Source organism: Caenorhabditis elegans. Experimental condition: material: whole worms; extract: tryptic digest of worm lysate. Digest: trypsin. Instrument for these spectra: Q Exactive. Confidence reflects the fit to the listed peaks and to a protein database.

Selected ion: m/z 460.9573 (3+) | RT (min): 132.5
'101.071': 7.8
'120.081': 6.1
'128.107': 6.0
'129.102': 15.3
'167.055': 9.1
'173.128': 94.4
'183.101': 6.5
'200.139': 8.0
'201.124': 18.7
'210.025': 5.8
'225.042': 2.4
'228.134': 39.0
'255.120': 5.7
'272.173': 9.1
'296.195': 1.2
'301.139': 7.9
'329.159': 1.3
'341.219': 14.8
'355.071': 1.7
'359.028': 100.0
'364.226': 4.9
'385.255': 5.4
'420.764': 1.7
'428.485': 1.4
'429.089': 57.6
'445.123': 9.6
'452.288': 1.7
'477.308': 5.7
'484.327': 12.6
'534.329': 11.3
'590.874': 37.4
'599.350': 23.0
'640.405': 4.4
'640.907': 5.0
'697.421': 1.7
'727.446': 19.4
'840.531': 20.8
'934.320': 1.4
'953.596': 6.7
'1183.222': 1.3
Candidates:
1. TVLNILKDVLPR	confident
Modified residues: none
Precursor error: +0.0 ppm
Matched intensity: 58%
Bond coverage: 10 of 11
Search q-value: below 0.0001
Source protein: Heterogeneous nuclear ribonucleoprotein K homolog (hrpk-1, P91277)
Organism: Caenorhabditis elegans
Observed mass: 1379.850 Da
Identified fragments:
mz,ion
272.17,y2
385.26,y3
484.33,y4
599.35,y5
727.45,y6
364.23,y6^2+
840.53,y7
420.76,y7^2+
953.60,y8
477.31,y8^2+
534.33,y9^2+
590.87,y10^2+
640.41,y11^2+
201.12,b2
296.20,b3-H2O
173.13,a2
200.14,LN-CO internal
228.13,LN internal
341.22,LNI internal
640.91,y11^2+ 13C